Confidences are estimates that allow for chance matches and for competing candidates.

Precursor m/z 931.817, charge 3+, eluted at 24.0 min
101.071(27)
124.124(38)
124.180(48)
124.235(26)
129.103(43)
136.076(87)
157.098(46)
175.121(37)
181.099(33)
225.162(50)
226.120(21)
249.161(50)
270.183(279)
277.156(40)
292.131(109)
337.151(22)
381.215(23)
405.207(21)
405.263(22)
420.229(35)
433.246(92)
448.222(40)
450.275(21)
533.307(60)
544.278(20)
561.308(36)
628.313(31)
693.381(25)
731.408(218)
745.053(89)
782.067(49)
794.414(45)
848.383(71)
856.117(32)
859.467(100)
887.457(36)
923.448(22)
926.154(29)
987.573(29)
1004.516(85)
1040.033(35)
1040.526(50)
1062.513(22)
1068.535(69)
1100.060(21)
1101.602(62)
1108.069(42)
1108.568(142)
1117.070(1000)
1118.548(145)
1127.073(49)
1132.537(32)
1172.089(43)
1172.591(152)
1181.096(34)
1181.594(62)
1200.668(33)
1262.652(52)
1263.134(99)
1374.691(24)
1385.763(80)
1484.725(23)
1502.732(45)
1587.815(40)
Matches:
1. GVIYQPGAFSSVSDGQVNKQPTASSIR, very high
Explained intensity: 74% | Bonds covered: 17 of 26 | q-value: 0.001 | Observed mass: 2792.429 Da | Specificity: one end was not made by the enzyme | Residues the ladder does not order: G1-V2, F9-S10, S11-V12, S13-D14, G15-Q16, P21-T22, A23-I26
Fragment annotation:
101.07 immonium Q
129.10 a2
136.08 immonium Y
157.10 b2
175.12 y1
226.12 internal QP
249.16 internal IY-CO
270.18 b3
277.16 internal IY
292.13 internal YQ
433.25 b4
533.31 y5
544.28 b5-NH3
561.31 b5
693.38 y13^2+
731.41 y7
794.41 y15^2+
859.47 y8
887.46 y17^2+
926.15 precursor-NH3^3+
987.57 y9
1004.52 y19^2+
1040.03 y20^2+
1040.53 y20^2+ isotope
1068.54 y21^2+
1101.60 y10
1108.07 y22-H2O^2+
1108.57 y22-NH3^2+
1117.07 y22^2+
1172.09 y23-H2O^2+
1172.59 y23-NH3^2+
1181.10 y23^2+
1181.59 y23^2+ isotope
1200.67 y11
1385.76 y13
1587.82 y15

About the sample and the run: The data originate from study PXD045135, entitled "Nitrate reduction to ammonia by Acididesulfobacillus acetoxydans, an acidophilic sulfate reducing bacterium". Origin (species): Acididesulfobacillus acetoxydans. Recorded for this sample: strain: DSM 29876; material: cells; medium: anoxic basal medium with glycerol and yeast extract; time: mid-exponential phase; treatment: sulfate as electron acceptor (20 mM sulfate). The peptides come from proteins digested with trypsin. Fragment spectra were generated by HCD and measured on Orbitrap Exploris 480.